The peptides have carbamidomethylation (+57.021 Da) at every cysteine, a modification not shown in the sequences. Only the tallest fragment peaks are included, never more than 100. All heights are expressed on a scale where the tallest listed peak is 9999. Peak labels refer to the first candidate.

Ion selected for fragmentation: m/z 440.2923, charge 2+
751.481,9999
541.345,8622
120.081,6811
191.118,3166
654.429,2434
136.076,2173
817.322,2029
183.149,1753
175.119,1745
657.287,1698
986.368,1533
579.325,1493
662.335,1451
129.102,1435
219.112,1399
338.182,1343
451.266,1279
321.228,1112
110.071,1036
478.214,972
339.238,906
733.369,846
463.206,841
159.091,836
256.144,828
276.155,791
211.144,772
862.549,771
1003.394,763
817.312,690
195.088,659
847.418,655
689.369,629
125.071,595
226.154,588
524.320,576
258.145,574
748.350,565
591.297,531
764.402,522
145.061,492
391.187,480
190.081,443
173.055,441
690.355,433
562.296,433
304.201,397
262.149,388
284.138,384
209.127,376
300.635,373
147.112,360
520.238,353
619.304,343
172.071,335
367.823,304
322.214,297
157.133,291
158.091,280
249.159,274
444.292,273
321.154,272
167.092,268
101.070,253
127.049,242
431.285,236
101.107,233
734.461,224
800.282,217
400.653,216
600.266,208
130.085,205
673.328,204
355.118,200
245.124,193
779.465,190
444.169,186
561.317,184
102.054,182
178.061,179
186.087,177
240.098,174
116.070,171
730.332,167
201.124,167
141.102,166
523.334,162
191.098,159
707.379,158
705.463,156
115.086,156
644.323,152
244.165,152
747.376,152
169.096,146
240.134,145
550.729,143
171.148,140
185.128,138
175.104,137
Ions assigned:
y(1): 175.119
y(4): 444.292
y(5): 541.345
y(6): 654.429
y(7): 751.481
b(2): 226.154
b(3): 339.238
b(7): 705.463
y(1)-NH3: 158.091
y(5)-NH3: 524.320
y(7)-NH3: 734.461
b(2)-NH3: 209.127
b(3)-H2O: 321.228
b(3)-NH3: 322.214
a(1): 101.107
precursor-H2O 2+: 431.285
Proposed peptides:
1) KPLPLGVR 99%
Calculated monoisotopic mass: 878.5702 Da | Precursor mass error: -0.1 ppm | Matched intensity: 34% | Bonds covered: 5 of 7 | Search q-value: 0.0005 | Precursor neutral mass: 878.570 Da | Stretches of unproven order: L5-V7

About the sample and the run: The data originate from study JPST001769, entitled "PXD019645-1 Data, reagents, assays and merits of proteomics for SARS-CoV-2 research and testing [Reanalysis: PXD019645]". Protein cleavage by trypsin. Measured on Orbitrap Fusion Lumos.